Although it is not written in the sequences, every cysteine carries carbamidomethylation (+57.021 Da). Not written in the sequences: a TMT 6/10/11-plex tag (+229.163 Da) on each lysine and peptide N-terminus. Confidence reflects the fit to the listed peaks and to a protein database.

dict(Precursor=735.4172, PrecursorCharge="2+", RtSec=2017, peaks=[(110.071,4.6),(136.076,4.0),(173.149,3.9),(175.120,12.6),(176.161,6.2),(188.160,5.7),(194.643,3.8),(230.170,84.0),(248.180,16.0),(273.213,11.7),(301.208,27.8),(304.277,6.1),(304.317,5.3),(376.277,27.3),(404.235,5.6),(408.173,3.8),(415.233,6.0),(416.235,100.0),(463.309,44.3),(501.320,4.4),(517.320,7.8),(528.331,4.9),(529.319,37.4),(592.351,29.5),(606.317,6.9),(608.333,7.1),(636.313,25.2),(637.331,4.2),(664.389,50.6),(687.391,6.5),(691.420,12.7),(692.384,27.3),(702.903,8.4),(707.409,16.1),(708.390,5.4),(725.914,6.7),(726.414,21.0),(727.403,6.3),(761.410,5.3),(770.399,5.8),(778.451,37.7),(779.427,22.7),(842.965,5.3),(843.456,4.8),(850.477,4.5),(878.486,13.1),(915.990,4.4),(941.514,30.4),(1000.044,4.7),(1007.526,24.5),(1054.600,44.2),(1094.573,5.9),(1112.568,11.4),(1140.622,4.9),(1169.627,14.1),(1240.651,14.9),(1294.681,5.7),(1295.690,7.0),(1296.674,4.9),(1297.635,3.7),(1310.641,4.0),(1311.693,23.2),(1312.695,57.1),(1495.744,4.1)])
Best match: ADLYSVESK (99%)
Modifications: only the fixed ones | Chemical formula: C60[13C]8H110N12[15N]2O21 | Matched intensity: 63% | Bonds covered: 8 of 8 | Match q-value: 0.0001 | Source protein: Omega-amidase NIT2 (Nit2, Q497B0) | Location: 266-274 | Species: Rattus norvegicus | Neutral mass: 1468.820 Da | Order not shown by the fragments: none
Labelled peaks: imm Y (136.076), tag ion (230.170), a1 (273.213), b1 (301.208), y1 (376.277), b2 (416.235), y2 (463.309), a3 (501.320), b3 (529.319), y3 (592.351), a4 (664.389), y4 (691.420), b4 (692.384), precursor-H2O 2+ (726.414), b5-H2O (761.410), y5 (778.451), b6 (878.486), y6 (941.514), b7 (1007.526), y7 (1054.600), y8 (1169.627)

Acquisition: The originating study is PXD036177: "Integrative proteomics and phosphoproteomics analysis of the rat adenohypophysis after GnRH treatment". Taxonomy: Rattus norvegicus. Sample conditions: material: adenohypophysis; multiplexed conditions: negative control and GnRH (gonadorelin) treated. The proteins had been digested by trypsin. Fragmentation by HCD; spectra measured on Q Exactive HF.